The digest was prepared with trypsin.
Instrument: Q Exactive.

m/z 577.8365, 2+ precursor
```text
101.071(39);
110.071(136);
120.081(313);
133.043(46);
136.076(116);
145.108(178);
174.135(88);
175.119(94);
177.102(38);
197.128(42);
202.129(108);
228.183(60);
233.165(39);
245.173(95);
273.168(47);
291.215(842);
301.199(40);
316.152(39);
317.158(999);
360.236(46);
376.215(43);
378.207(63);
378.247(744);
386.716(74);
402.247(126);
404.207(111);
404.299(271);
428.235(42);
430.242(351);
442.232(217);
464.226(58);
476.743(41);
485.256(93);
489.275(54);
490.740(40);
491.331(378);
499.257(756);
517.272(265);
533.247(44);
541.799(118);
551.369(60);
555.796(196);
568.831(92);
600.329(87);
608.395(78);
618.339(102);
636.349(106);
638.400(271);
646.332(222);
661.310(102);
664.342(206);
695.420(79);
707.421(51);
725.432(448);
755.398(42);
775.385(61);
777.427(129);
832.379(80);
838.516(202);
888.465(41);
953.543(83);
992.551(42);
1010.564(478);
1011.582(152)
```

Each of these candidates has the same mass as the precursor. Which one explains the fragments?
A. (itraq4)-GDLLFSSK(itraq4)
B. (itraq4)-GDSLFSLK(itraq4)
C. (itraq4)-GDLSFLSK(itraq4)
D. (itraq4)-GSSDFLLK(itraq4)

Choice C ((itraq4)-GDLSFLSK(itraq4)).

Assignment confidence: 99%
Annotation: y1 = 291.22, y2 = 378.25, y3 = 491.33, y4 = 638.40, y5 = 725.43, y6 = 838.52, y7 = 953.54, b1 = 202.13, b2 = 317.16, b3 = 430.24, b4 = 517.27, b5 = 664.34, b6 = 777.43, y2-H2O = 360.24, y5-H2O = 707.42, b5-H2O = 646.33, a1 = 174.14, a3 = 402.25, a5 = 636.35, prec-H2O(2+) = 568.83, internal DLS = 316.15, immonium F = 120.08, tag ion = 145.11